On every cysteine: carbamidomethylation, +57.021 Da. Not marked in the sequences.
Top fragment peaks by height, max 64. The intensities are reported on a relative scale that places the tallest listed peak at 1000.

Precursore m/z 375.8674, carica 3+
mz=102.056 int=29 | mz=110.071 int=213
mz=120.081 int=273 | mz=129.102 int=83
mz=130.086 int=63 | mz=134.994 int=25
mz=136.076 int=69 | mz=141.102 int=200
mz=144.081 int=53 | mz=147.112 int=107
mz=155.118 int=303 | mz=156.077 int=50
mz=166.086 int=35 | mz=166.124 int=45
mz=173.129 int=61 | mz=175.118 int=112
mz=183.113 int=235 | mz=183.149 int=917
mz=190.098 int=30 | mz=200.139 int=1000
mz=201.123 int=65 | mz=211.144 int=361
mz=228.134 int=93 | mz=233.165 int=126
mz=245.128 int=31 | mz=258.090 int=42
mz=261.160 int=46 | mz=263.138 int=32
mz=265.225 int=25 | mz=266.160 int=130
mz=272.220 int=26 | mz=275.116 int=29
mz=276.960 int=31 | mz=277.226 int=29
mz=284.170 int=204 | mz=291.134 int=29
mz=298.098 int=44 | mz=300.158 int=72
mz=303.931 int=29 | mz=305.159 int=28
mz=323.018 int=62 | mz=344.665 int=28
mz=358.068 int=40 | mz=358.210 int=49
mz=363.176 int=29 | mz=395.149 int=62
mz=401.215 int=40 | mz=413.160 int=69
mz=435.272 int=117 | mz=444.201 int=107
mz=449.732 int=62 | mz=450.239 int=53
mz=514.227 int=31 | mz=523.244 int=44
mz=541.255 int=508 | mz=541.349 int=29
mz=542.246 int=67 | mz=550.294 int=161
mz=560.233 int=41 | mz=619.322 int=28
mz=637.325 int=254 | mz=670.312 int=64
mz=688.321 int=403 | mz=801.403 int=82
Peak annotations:
mz,ion
110.071,H immonium
120.081,F immonium
129.102,y(1)-H2O
130.086,y(1)-NH3
147.112,y(1)
183.149,int(IP-CO)
200.139,a(2)
211.144,int(IP)
228.134,b(2)
233.165,int(IF-CO)
245.128,int(FP)
258.090,int(PC)
261.160,int(IF)
266.160,y(2)-H2O
284.170,y(2)
298.098,int(CH)
300.158,y(7)+++
344.665,y(5)++
358.210,int(PIF)
395.149,int(PCH)
444.201,y(3)
449.732,y(7)++
523.244,y(4)-H2O
541.255,y(4)
688.321,y(5)
801.403,y(6)
What it could be:
1) NIPIFPCHK: 50%
2) NLPIFPCHK: 50%

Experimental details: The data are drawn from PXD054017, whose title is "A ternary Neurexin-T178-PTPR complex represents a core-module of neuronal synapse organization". The study's record names Mus musculus and Rattus norvegicus. Protein digestion was performed with trypsin.